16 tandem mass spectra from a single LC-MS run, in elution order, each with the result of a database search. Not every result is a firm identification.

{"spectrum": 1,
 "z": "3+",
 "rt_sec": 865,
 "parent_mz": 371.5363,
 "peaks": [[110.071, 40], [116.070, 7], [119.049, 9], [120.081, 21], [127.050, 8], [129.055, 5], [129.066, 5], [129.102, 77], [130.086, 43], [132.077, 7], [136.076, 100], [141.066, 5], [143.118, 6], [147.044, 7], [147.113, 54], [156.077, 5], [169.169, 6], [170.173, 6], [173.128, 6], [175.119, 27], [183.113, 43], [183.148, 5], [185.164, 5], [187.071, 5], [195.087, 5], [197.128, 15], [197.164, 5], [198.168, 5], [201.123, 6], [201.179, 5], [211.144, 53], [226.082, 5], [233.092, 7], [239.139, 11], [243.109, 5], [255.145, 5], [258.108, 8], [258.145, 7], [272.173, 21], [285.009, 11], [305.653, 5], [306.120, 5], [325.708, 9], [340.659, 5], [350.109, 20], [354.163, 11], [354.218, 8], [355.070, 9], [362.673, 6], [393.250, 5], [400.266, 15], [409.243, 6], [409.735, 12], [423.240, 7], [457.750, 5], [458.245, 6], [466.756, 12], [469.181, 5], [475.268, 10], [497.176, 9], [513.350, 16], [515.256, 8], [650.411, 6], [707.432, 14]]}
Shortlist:
1. YNQGHIKPR [firm]
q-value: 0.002
Neutral mass: 1111.587 Da
Order taken from the database: N2-Q3
Annotated peaks: immonium H at 110.071, immonium Y at 136.076, y(1) at 175.119, y(2)-17 at 255.145, y(2) at 272.173, y(5)(2+) at 325.708, y(6)(2+) at 354.218, y(3) at 400.266, y(7)-17(2+) at 409.735, y(8)-17(2+) at 466.756, y(8)(2+) at 475.268, y(4) at 513.350, y(5) at 650.411, y(6) at 707.432

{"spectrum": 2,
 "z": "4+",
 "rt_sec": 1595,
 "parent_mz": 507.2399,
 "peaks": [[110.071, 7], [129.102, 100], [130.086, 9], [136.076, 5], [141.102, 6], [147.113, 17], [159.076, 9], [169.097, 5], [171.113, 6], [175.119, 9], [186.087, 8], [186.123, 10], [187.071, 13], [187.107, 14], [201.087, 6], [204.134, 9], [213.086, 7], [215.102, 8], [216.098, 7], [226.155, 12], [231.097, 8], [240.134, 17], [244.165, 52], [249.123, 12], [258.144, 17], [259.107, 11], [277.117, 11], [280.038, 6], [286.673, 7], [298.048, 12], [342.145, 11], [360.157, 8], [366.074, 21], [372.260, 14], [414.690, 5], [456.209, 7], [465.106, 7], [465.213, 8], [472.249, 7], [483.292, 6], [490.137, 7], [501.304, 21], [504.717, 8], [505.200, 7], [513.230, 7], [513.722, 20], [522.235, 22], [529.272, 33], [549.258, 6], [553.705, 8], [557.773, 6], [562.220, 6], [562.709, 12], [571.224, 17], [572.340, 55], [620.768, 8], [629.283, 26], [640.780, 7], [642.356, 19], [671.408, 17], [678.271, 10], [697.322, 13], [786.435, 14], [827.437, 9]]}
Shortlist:
1. KES[Phospho]KDEETNVDVAEKPK [good]
Neutral mass: 2024.930 Da
Order taken from the database: K1-E2, S3-N9
Annotated peaks: y(1)-18 at 129.102, y(1)-17 at 130.086, y(1) at 147.113, internal VA at 171.113, internal VD-28 at 187.107, internal AE at 201.087, internal ET-18 at 213.086, internal VD at 215.102, internal TN at 216.098, y(2)-18 at 226.155, internal ET at 231.097, b(2)-18 at 240.134, y(2) at 244.165, b(2) at 258.144, y(5)(2+) at 286.673, y(3) at 372.260, b(7)-98(2+) at 414.690, b(8)-98(2+) at 465.213, y(4)-18 at 483.292, y(4) at 501.304, b(8)-18(2+) at 505.200, b(9)-98(2+) at 522.235, b(9)-18(2+) at 562.220, b(9)-17(2+) at 562.709, b(9)(2+) at 571.224, y(5) at 572.340, b(11)-98(2+) at 629.283, y(6) at 671.408, b(11)(2+) at 678.271, y(7) at 786.435

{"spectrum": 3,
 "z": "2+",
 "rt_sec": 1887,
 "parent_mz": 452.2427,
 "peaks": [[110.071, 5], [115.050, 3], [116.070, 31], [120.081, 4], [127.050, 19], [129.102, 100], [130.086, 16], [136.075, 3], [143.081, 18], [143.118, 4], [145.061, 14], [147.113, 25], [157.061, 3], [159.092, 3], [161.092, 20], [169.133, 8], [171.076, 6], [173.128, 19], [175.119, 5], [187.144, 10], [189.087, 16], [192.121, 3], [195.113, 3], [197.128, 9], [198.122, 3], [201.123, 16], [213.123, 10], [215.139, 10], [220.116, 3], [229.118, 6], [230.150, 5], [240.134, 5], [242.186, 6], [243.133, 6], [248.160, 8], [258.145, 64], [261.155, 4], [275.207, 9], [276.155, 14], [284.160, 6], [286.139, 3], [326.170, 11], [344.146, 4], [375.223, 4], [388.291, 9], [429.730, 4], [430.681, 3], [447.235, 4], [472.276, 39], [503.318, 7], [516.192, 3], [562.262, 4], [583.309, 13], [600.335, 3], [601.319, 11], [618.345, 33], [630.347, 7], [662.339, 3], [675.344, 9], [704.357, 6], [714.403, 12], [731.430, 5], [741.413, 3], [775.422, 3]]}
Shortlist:
1. [Carbamidomethyl]-DLDDLKK [good]
Neutral mass: 902.471 Da
Order taken from the database: none
Annotated peaks: y(1)-18 at 129.102, y(1)-17 at 130.086, a(1) at 145.061, y(1) at 147.113, a(2) at 258.145, y(2) at 275.207, b(2) at 286.139, internal LDD at 344.146, y(3) at 388.291, y(4) at 503.318, b(4) at 516.192, y(5)-18 at 600.335, y(5)-17 at 601.319, y(5) at 618.345, y(6)-17 at 714.403, y(6) at 731.430

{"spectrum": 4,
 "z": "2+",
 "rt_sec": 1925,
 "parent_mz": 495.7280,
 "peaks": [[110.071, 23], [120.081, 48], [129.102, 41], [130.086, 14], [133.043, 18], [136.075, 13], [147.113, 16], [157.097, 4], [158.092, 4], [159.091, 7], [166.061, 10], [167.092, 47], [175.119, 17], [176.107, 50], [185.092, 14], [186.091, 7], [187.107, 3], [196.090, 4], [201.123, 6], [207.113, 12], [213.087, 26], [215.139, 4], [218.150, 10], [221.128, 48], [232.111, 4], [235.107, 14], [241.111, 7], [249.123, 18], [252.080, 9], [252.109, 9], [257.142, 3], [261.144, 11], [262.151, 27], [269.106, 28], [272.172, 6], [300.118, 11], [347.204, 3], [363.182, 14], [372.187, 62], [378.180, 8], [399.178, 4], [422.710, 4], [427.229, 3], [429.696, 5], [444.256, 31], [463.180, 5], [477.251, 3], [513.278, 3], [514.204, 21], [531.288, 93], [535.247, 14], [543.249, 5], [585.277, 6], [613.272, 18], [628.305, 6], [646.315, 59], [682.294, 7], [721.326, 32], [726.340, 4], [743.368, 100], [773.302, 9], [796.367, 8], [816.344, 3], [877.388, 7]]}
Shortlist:
1. H[Carbamidomethyl]GFDVC[Carbamidomethyl]AK [tentative]
2. [Carbamidomethyl]-HGFDVC[Carbamidomethyl]AK [speculative]
The site of the modification is ambiguous.
Neutral mass: 989.441 Da
Annotated peaks under the best match: immonium H at 110.071, immonium F at 120.081, y(1)-18 at 129.102, y(1)-17 at 130.086, immonium C(cam) at 133.043, y(1) at 147.113, a(1) at 167.092, y(2)-17 at 201.123, y(2) at 218.150, b(2) at 252.109, y(3) at 378.180, b(3) at 399.178, y(4) at 477.251, b(4) at 514.204, a(5) at 585.277, b(5) at 613.272, y(6)-18 at 721.326, b(6) at 773.302, y(7) at 796.367

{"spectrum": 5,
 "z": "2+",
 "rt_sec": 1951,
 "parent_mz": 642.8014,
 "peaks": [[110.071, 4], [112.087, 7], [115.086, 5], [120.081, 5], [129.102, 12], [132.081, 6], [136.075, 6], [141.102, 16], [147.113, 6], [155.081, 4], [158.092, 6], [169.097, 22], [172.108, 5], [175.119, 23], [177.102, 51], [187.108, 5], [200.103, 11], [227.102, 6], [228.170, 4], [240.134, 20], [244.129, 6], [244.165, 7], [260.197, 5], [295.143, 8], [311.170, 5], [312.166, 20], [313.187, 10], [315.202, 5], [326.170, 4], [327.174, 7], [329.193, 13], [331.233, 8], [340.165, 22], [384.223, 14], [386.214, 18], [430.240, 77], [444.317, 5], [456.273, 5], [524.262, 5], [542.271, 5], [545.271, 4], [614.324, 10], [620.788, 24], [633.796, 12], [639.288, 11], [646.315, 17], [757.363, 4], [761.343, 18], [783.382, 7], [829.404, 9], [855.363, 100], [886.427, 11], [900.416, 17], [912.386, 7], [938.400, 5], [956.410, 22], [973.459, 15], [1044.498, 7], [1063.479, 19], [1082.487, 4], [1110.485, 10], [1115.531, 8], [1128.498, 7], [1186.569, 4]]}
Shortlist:
1. [Carbamidomethyl]-FYRDTDTPGR [fair]
Neutral mass: 1283.588 Da
Annotated peaks: immonium R-17 at 112.087, immonium F at 120.081, immonium Y at 136.075, internal PG at 155.081, y(1)-17 at 158.092, y(1) at 175.119, a(1) at 177.102, y(3)-17 at 312.166, y(3) at 329.193, a(2) at 340.165, y(4) at 430.240, b(3) at 524.262, y(5) at 545.271, precursor-18(2+) at 633.796, b(4) at 639.288, y(6) at 646.315, y(7) at 761.343, b(6) at 855.363, y(8)-17 at 900.416, b(7)-18 at 938.400, b(7) at 956.410, y(9)-17 at 1063.479, a(9) at 1082.487, b(9) at 1110.485

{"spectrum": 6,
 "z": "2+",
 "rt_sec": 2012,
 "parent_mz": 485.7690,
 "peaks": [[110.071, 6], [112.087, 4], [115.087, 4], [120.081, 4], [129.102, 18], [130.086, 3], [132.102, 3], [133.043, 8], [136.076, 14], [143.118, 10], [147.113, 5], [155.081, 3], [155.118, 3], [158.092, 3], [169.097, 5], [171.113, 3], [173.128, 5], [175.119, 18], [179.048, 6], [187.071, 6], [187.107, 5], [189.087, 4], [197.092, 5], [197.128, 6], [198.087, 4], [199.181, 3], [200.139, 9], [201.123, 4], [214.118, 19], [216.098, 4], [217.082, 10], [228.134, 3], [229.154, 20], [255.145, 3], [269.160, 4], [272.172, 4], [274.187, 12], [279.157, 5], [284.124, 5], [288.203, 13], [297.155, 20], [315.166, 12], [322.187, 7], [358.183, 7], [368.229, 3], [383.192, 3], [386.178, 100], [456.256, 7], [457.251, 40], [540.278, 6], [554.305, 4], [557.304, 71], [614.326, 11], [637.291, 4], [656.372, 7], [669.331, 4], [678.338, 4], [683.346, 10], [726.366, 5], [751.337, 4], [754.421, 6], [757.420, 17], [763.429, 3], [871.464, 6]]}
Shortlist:
1. VNTVPGEVR [firm]
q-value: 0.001
Neutral mass: 969.523 Da
Order taken from the database: P5-E7
Annotated peaks: immonium R-17 at 112.087, y(1)-17 at 158.092, y(1) at 175.119, b(2)-17 at 197.092, b(2) at 214.118, y(2) at 274.187, y(5)(2+) at 279.157, internal PGE at 284.124, b(3)-18 at 297.155, b(3) at 315.166, internal VPGE at 383.192, y(5)-17 at 540.278, y(5) at 557.304, y(6) at 656.372, y(7) at 757.420, y(8) at 871.464

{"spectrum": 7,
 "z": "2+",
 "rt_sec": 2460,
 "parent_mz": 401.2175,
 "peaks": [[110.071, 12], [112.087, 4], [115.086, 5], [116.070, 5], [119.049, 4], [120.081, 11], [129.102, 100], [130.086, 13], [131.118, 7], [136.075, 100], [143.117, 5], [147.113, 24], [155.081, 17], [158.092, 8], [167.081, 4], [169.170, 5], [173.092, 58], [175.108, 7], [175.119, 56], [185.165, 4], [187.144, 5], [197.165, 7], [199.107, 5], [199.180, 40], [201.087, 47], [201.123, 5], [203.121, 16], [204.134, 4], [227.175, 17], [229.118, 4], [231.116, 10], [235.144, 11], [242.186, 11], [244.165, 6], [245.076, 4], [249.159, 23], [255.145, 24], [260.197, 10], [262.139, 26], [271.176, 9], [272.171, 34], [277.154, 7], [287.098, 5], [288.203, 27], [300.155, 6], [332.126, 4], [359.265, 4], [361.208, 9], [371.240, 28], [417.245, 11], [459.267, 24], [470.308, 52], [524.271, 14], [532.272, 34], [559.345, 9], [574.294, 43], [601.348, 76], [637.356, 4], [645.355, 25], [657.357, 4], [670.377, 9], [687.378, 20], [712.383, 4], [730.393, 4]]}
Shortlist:
1. AEMVVPR [firm]
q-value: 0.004
Neutral mass: 800.420 Da
Order taken from the database: none
Annotated peaks: immonium R-17 at 112.087, y(1)-17 at 158.092, a(2) at 173.092, y(1) at 175.119, b(2) at 201.087, y(2)-17 at 255.145, y(2) at 272.171, b(3) at 332.126, y(3) at 371.240, y(4) at 470.308, y(5) at 601.348, y(6)-18 at 712.383, y(6) at 730.393

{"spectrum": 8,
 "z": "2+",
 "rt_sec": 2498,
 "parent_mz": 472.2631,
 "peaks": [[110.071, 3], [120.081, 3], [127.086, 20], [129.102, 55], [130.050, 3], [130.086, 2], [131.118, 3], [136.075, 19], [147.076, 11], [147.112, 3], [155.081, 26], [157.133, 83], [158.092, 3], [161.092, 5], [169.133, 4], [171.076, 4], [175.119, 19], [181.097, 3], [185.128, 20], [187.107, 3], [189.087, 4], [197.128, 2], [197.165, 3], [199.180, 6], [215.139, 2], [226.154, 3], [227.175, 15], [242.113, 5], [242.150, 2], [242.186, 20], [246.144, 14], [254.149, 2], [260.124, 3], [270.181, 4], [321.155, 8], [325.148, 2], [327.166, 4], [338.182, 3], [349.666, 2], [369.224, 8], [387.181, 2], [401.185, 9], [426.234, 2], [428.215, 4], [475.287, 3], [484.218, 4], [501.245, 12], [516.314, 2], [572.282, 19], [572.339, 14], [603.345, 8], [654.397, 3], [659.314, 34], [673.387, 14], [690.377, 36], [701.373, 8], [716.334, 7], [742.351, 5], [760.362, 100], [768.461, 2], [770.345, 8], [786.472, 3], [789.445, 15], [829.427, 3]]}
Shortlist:
1. GPVSSEVIR [firm]
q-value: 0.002
Neutral mass: 942.512 Da
Order taken from the database: G1-P2, E6-I8
Annotated peaks: a(2) at 127.086, b(2) at 155.081, y(1)-17 at 158.092, y(1) at 175.119, a(3) at 226.154, b(3) at 254.149, b(5) at 428.215, y(4) at 516.314, y(5) at 603.345, y(6) at 690.377, y(7) at 789.445

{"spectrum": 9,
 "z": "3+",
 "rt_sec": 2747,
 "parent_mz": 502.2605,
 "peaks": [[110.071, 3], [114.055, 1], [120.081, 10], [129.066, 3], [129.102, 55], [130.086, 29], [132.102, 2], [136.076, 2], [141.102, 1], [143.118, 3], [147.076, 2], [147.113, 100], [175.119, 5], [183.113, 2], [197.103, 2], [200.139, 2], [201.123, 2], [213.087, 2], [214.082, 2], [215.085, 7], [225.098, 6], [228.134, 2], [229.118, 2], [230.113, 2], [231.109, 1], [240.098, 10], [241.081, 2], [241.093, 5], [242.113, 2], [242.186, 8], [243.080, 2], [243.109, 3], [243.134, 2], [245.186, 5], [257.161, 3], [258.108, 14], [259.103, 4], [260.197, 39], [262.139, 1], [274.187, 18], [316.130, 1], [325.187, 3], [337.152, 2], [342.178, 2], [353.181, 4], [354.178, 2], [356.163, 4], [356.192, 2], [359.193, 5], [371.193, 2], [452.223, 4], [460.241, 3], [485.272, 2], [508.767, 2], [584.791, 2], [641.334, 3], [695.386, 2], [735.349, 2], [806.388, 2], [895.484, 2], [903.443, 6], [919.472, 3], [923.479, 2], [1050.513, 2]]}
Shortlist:
1. INQVFPAEEDSKK [firm]
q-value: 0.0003
Neutral mass: 1503.760 Da
Order taken from the database: I1-N2, E8-K12
Annotated peaks: immonium F at 120.081, y(1)-18 at 129.102, y(1)-17 at 130.086, y(1) at 147.113, a(2) at 200.139, b(2) at 228.134, internal NQV at 342.178, b(3) at 356.192, y(8)(2+) at 452.223, y(4)-17 at 460.241, y(6) at 735.349, y(7) at 806.388, y(8) at 903.443, y(9) at 1050.513

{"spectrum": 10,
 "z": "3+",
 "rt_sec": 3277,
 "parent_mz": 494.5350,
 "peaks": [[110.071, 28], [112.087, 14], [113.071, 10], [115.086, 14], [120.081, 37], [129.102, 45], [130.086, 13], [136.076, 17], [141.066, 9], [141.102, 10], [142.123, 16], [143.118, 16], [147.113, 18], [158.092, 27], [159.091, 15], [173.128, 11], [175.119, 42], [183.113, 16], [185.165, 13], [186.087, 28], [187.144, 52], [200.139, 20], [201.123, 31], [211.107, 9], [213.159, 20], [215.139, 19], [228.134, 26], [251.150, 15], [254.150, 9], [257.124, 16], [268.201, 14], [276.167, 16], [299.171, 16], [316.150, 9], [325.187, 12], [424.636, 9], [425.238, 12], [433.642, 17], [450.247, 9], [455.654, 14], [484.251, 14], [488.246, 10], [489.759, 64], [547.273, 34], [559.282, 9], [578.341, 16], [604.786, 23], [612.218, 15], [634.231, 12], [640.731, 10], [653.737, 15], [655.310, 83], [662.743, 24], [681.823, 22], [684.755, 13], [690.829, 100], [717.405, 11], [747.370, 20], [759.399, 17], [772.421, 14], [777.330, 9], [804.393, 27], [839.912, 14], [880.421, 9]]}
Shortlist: no confident match
Neutral mass: 1480.583 Da

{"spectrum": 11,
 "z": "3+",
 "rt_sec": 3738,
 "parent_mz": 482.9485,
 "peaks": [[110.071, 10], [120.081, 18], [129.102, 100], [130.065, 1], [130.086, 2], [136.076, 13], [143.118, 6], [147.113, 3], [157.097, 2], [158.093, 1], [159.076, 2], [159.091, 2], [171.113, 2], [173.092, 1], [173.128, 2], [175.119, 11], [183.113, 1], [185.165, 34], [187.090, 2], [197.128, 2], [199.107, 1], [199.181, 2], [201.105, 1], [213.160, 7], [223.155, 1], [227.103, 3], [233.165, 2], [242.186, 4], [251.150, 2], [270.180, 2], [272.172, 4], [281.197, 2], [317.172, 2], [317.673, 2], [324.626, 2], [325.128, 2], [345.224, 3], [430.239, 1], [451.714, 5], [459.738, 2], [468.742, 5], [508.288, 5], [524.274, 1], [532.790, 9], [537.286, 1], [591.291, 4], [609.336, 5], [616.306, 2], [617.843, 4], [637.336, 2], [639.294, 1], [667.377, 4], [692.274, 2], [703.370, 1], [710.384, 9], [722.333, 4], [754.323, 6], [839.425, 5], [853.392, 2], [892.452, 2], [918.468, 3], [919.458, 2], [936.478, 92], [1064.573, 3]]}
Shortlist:
1. IVGLKPETTYAVR [firm]
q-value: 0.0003
Neutral mass: 1445.824 Da
Order taken from the database: A11-V12
Annotated peaks: internal VG-28 at 129.102, immonium Y at 136.076, internal GL-28 at 143.118, internal VG at 157.097, y(1)-17 at 158.093, internal GL at 171.113, y(1) at 175.119, a(2) at 185.165, internal PE-28 at 199.107, b(2) at 213.160, internal PE at 227.103, a(3) at 242.186, b(3) at 270.180, y(3) at 345.224, y(8)-18(2+) at 459.738, y(8)(2+) at 468.742, y(4) at 508.288, y(9)-17(2+) at 524.274, y(9)(2+) at 532.790, y(5) at 609.336, y(11)(2+) at 617.843, y(12)(2+) at 667.377, y(6) at 710.384, y(7) at 839.425, y(8)-18 at 918.468, y(8)-17 at 919.458, y(8) at 936.478, y(9) at 1064.573

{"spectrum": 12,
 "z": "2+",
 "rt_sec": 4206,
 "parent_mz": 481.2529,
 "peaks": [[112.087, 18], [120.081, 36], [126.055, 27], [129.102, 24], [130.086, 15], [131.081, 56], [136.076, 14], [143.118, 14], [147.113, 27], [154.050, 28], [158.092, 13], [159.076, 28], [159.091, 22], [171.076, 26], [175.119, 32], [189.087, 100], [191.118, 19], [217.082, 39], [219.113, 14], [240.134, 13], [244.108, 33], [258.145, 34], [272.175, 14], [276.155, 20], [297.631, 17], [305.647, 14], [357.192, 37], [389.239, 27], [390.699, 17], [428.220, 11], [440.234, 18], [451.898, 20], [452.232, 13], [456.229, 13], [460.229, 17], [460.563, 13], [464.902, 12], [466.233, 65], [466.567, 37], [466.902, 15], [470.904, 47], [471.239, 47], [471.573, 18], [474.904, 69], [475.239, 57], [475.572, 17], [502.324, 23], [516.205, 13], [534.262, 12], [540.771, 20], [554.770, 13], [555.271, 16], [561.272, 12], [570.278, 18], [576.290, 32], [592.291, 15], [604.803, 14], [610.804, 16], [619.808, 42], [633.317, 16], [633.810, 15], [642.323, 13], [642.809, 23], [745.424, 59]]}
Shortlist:
1. SEGWLLEK [firm]
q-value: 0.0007
Neutral mass: 960.491 Da
Order taken from the database: S1-E2, G3-W4
Annotated peaks: y(1)-18 at 129.102, y(1)-17 at 130.086, y(1) at 147.113, immonium W at 159.091, a(2) at 189.087, b(2) at 217.082, y(2)-18 at 258.145, y(2) at 276.155, internal GWL at 357.192, y(3) at 389.239, y(4) at 502.324, y(6) at 745.424

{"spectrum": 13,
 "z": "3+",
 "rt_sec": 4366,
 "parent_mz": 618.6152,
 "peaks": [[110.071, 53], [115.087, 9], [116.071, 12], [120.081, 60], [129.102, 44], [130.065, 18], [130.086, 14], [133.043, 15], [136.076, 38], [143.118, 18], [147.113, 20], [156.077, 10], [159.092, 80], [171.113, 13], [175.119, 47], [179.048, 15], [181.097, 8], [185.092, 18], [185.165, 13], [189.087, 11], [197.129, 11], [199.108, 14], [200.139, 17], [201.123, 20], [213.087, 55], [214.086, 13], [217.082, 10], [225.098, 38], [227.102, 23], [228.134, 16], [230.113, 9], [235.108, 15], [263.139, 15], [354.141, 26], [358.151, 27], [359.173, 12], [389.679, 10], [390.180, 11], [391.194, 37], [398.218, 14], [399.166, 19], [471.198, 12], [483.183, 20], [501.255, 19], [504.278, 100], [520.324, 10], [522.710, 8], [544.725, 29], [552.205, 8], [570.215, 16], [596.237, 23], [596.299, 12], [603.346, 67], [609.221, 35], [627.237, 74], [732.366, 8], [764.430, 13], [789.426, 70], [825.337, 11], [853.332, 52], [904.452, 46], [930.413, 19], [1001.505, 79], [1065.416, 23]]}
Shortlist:
1. SHEESGPEPDWVLSER [firm]
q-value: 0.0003
Neutral mass: 1852.824 Da
Order taken from the database: S1-H2, P7-E8, S14-E15
Annotated peaks: immonium H at 110.071, immonium W at 159.092, y(1) at 175.119, internal PD-28 at 185.092, internal ES-28 at 189.087, internal PE-28 at 199.108, internal LS at 201.123, internal PD at 213.087, internal ES at 217.082, b(2) at 225.098, internal PE at 227.102, b(3) at 354.141, y(3) at 391.194, internal PDW at 399.166, b(4) at 483.183, y(8)(2+) at 501.255, y(4) at 504.278, b(5)-18 at 552.205, b(5) at 570.215, y(5) at 603.346, b(6)-18 at 609.221, b(6) at 627.237, y(6) at 789.426, a(8) at 825.337, b(8) at 853.332, y(7) at 904.452, y(8) at 1001.505, b(10) at 1065.416

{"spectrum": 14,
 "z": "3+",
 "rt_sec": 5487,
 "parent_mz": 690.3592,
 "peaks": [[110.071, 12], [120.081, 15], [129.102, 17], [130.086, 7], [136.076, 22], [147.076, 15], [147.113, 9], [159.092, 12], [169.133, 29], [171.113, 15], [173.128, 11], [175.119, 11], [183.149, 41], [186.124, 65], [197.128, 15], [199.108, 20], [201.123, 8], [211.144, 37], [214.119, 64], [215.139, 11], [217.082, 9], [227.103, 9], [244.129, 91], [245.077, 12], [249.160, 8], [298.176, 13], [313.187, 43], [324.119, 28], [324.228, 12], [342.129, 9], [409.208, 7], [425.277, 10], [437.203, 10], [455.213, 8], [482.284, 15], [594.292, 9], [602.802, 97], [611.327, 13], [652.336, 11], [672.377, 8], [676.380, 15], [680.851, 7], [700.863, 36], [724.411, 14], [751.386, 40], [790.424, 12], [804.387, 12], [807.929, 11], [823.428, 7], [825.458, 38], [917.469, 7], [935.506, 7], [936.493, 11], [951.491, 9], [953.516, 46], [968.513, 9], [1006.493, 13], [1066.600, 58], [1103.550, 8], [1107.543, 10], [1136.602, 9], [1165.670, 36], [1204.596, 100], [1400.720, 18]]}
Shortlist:
1. EDPLLTPVPTSENPFREK [tentative]
2. EDPLITPVPTSENPFREK [speculative]
Neutral mass: 2068.056 Da
Annotated peaks under the best match: immonium F at 120.081, y(1)-18 at 129.102, y(1)-17 at 130.086, y(1) at 147.113, a(2) at 217.082, b(2) at 245.077, internal TPV at 298.176, b(3)-18 at 324.119, internal PLL at 324.228, b(3) at 342.129, internal PLLT at 425.277, b(4)-18 at 437.203, b(4) at 455.213, y(10)-17(2+) at 594.292, y(10)(2+) at 602.802, y(11)(2+) at 652.336, y(5) at 676.380, y(12)(2+) at 700.863, y(13)(2+) at 751.386, y(6) at 790.424, y(14)(2+) at 807.929, y(8) at 1006.493, y(9) at 1107.543, y(10) at 1204.596, y(12) at 1400.720

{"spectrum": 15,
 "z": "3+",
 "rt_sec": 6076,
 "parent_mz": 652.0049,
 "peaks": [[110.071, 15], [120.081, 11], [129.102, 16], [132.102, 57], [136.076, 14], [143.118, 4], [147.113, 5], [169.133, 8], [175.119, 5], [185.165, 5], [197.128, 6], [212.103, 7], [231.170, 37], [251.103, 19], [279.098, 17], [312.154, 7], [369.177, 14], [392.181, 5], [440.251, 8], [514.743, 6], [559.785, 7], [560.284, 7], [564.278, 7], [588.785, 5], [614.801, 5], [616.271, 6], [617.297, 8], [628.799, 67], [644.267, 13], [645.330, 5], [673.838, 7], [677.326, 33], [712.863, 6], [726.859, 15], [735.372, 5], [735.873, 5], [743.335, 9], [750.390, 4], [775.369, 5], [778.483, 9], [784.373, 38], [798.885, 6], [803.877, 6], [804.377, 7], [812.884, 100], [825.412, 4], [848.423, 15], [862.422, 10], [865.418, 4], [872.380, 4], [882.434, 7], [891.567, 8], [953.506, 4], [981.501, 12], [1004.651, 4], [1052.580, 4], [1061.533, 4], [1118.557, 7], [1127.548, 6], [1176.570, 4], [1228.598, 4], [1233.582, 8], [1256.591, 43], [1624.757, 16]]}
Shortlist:
1. DYIDHVERVEPVDGVVL [firm]
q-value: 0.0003
Neutral mass: 1952.993 Da
Order taken from the database: D1-Y2, D4-H5
Annotated peaks: immonium H at 110.071, y(1) at 132.102, immonium Y at 136.076, internal PV-28 at 169.133, internal PV at 197.128, y(2) at 231.170, a(2) at 251.103, b(2) at 279.098, internal PVD at 312.154, internal PVDG at 369.177, b(3) at 392.181, b(8)(2+) at 514.743, b(9)(2+) at 564.278, a(5) at 616.271, b(10)(2+) at 628.799, b(5) at 644.267, b(11)(2+) at 677.326, b(12)(2+) at 726.859, b(6) at 743.335, b(13)-18(2+) at 775.369, b(13)(2+) at 784.373, b(14)-18(2+) at 803.877, b(14)-17(2+) at 804.377, b(14)(2+) at 812.884, b(15)(2+) at 862.422, b(7) at 872.380, b(9) at 1127.548, a(10) at 1228.598, b(10) at 1256.591, b(14) at 1624.757

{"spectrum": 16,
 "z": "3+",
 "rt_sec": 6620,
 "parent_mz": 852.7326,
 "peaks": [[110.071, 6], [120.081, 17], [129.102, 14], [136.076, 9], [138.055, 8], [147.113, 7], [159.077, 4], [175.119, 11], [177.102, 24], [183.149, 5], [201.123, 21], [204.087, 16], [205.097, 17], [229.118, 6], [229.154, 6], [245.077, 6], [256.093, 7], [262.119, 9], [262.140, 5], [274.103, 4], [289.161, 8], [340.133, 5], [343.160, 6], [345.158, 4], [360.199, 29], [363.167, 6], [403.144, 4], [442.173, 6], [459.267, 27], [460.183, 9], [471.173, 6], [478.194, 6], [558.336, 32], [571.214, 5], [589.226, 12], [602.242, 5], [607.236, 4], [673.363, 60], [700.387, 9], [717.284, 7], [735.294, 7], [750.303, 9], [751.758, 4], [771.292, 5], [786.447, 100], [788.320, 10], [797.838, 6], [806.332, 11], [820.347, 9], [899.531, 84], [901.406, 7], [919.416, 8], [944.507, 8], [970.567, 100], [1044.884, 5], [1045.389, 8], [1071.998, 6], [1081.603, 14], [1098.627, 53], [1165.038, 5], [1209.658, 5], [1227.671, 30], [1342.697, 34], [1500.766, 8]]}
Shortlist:
1. DINAYNGEEPTEKLPFPIIDDK + a calcium ion in place of two protons (+37.947 Da) (site open) [tentative]
Neutral mass: 2555.176 Da
Annotated peaks: immonium F at 120.081, y(1)-18 at 129.102, immonium Y at 136.076, y(1) at 147.113, a(2) at 201.123, b(2) at 229.118, y(2) at 262.140, b(3) at 343.160, y(6) at 700.387, b(13)(2+) at 750.303, b(14)-18(2+) at 797.838, y(8) at 944.507, y(18)(2+) at 1071.998

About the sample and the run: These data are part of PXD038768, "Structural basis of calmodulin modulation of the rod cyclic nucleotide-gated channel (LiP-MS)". Species of origin: Bos taurus. enzyme=trypsin. Instrument: Orbitrap Exploris 480; fragmentation: HCD.